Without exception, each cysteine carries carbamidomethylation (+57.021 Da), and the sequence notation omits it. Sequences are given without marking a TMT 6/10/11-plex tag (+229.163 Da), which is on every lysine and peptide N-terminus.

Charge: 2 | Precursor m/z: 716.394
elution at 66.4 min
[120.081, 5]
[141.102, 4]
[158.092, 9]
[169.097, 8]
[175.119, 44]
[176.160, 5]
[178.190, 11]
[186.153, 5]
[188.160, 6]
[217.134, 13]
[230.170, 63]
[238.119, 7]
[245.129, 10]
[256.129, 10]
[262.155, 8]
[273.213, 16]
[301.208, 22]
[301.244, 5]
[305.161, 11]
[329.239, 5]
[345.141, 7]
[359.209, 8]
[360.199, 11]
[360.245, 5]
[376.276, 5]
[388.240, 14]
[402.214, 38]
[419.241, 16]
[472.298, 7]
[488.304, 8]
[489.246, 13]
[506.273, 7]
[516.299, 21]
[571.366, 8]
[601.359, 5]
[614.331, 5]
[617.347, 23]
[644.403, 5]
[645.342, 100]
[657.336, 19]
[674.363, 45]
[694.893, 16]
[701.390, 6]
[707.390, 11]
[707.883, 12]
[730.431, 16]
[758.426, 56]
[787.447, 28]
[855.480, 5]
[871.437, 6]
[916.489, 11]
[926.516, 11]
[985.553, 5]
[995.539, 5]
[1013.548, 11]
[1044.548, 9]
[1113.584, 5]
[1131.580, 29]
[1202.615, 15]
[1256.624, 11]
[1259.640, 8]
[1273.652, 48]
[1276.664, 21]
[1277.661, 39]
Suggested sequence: ASQEIPASPFR
Reliability: near certain, 99%
PTMs: only the fixed ones
Share of listed intensity explained: 73%
Cleavages seen: 9 of 10
Source protein: Filamin-B (FLNB, O75369)
Organism: Homo sapiens
Neutral mass: 1430.773 Da
Peptide ends: one end was not made by the enzyme
Fragment ions: {"immonium F": 120.081, "int. PA-28": 141.102, "y1-17": 158.092, "int. PA": 169.097, "y1": 175.119, "int. PF-28": 217.134, "intact tag": 230.170, "int. PAS-18": 238.119, "int. PF": 245.129, "int. PAS": 256.129, "a1": 273.213, "b1": 301.208, "y2-17": 305.161, "int. SQE": 345.141, "a2": 360.245, "b2": 388.240, "y3-17": 402.214, "y3": 419.241, "a3": 488.304, "y4-17": 489.246, "y4": 506.273, "b3": 516.299, "a4": 617.347, "b4": 645.342, "y6-17": 657.336, "y6": 674.363, "precursor-18^2": 707.390, "precursor-17^2": 707.883, "a5": 730.431, "b5": 758.426, "y7": 787.447, "b6": 855.480, "y8": 916.489, "b7": 926.516, "a8": 985.553, "b8-18": 995.539, "b8": 1013.548, "y9": 1044.548, "y10": 1131.580}

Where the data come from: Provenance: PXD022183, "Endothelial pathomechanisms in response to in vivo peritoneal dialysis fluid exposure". Derived from Homo sapiens. The digestion used trypsin. Instrument: Q Exactive; fragmentation: HCD.